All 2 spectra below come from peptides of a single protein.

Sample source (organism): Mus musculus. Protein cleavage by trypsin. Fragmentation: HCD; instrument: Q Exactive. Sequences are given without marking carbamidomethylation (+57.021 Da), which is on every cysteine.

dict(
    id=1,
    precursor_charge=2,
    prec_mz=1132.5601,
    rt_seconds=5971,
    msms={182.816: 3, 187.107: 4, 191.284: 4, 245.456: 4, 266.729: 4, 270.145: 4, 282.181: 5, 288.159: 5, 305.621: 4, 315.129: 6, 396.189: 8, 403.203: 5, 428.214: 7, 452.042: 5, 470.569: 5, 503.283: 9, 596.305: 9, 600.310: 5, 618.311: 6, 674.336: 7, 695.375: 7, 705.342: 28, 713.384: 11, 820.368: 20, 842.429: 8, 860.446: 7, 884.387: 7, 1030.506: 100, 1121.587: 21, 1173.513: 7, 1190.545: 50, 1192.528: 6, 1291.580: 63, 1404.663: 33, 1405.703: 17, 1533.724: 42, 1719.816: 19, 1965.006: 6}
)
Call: VSISGTSVELTCPLDSDENLK
Match confidence: confident, 99%
Peak labels: b2 = 187.107 | b3-18 = 282.181 | y4 = 503.283 | y5-18 = 600.310 | y5 = 618.311 | y6 = 705.342 | b8-18 = 713.384 | y7 = 820.368 | b9-18 = 842.429 | b9 = 860.446 | y9 = 1030.506 | y10-17 = 1173.513 | y10 = 1190.545 | y11 = 1291.580 | y12 = 1404.663 | y13 = 1533.724 | y15 = 1719.816

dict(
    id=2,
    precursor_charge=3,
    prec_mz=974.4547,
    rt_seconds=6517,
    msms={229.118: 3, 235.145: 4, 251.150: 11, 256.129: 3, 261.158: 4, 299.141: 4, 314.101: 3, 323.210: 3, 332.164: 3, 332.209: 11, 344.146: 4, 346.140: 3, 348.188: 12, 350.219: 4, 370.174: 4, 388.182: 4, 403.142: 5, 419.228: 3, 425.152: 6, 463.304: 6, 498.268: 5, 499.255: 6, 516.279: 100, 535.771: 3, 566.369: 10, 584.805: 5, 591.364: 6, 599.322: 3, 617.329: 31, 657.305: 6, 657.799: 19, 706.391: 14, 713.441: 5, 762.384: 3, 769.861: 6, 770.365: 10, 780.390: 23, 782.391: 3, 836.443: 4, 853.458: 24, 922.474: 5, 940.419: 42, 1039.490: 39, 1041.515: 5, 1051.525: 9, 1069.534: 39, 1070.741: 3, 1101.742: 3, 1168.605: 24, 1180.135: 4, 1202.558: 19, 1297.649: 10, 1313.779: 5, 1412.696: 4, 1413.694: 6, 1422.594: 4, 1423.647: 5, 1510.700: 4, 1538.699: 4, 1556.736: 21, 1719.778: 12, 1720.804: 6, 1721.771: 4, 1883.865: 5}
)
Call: HLVLQDFSEVEDSGYYVCYTPASNK
Match confidence: confident, 99%
Peak labels: internal EV = 229.118 | b2 = 251.150 | internal PAS = 256.129 | y2 = 261.158 | b3-18 = 332.209 | internal VED = 344.146 | y3 = 348.188 | b3 = 350.219 | internal PASN = 370.174 | y4 = 419.228 | internal CYT = 425.152 | b4 = 463.304 | y5-18 = 498.268 | y5-17 = 499.255 | y5 = 516.279 | b10^2 = 584.805 | b5 = 591.364 | y6-18 = 599.322 | y6 = 617.329 | b6 = 706.391 | y7-18 = 762.384 | b14-18^2 = 769.861 | b14-17^2 = 770.365 | y7 = 780.390 | b7-17 = 836.443 | b7 = 853.458 | b8-18 = 922.474 | y8 = 940.419 | y9 = 1039.490 | b9-18 = 1051.525 | b9 = 1069.534 | b10 = 1168.605 | y10 = 1202.558 | b11 = 1297.649 | b14-18 = 1538.699 | b14 = 1556.736 | b15 = 1719.778

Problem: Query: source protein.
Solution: T-cell surface glycoprotein CD3 epsilon chain (Cd3e, P22646).

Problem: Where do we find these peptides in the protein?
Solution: VSISGTSVELTCPLDSDENLK (31-51), HLVLQDFSEVEDSGYYVCYTPASNK (66-90).

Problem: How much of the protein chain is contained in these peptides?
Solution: 46 out of 189 residues (24%).